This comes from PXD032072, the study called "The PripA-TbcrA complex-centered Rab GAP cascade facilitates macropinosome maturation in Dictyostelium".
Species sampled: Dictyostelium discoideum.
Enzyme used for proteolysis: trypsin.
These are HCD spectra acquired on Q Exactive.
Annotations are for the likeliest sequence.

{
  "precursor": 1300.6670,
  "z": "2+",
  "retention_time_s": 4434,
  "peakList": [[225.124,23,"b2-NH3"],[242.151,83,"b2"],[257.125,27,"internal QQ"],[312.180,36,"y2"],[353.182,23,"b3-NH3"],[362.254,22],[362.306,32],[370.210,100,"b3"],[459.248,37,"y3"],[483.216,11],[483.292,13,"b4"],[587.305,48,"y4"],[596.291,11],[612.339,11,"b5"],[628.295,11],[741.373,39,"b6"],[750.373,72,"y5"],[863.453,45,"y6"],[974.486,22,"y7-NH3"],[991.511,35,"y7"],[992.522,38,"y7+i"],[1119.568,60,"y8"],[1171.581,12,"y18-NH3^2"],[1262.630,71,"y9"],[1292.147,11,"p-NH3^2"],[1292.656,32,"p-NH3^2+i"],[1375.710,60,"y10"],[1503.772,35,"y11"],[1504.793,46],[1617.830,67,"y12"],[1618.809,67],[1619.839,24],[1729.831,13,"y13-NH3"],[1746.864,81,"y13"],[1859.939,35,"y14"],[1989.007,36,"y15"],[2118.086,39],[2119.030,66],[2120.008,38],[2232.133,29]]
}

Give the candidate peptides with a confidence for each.
IQQIEELENQLE(me)QQLYQFHR (prob. 0.90)

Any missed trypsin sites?
None.

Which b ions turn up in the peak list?
b2, b3, b4, b5 and b6.